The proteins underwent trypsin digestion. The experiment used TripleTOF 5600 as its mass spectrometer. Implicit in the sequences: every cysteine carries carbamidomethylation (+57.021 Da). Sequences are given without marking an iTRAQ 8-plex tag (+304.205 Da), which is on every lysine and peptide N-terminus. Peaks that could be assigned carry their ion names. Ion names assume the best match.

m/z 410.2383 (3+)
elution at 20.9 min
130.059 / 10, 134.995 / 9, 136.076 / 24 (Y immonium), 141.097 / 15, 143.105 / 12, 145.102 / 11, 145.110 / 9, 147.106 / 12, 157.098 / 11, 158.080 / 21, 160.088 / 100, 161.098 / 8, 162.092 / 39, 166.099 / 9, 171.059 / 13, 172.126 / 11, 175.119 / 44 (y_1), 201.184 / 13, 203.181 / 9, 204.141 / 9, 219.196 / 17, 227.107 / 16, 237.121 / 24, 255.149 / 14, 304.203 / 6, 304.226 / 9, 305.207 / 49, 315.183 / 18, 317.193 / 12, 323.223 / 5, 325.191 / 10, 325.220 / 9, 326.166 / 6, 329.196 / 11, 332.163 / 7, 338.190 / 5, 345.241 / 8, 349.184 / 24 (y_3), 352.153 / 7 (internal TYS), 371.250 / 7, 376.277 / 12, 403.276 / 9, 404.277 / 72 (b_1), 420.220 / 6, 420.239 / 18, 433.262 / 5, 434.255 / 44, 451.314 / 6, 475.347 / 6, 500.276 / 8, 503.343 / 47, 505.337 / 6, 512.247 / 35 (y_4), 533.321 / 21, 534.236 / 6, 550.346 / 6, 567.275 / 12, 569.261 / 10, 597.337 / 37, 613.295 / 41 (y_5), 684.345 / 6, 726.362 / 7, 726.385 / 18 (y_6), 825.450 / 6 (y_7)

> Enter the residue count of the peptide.
The peptide has 8 residues.

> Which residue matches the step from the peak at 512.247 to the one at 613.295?
Observed difference: 101.048. Matching residue: threonine (T). Residue mass: 101.048.

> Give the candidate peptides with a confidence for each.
{"VVITYSSR": "90%"}

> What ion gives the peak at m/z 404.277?
The peak at m/z 404.277 comes from b_1, that is, the first residue (V), charge 1+.

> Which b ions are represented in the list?
b1.

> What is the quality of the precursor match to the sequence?
The theoretical value, m/z 410.2449, yields a relative error of -16.2 ppm.